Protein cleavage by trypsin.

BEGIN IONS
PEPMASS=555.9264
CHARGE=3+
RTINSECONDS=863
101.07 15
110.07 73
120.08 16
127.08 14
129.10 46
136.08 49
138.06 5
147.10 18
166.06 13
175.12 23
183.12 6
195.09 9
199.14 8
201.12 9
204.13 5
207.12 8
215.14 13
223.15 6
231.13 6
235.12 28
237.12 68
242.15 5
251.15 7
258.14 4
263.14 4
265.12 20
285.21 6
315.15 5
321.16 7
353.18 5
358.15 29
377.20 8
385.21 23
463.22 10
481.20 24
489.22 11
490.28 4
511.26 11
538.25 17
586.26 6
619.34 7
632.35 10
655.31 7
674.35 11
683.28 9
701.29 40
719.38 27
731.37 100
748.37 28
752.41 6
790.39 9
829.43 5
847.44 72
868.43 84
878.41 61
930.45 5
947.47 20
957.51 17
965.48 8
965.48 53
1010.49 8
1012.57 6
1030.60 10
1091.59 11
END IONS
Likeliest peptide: YGHLDDPHGQEIER
Confidence: almost certain
Calculated monoisotopic mass: 1664.7543 Da
Error: +1.8 ppm
Explained intensity: 39%
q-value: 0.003
Observed mass: 1664.757 Da
Termini: one end was not made by the enzyme
Fragment annotation:
  101.07 Q immonium
  110.07 H immonium
  136.08 Y immonium
  175.12 y1
  358.15 b3
  481.20 internal HLDD
  586.26 b5
  674.35 y5
  683.28 b6-H2O
  701.29 b6
  731.37 y6
  868.43 y7
  947.47 y8-H2O
  965.48 y8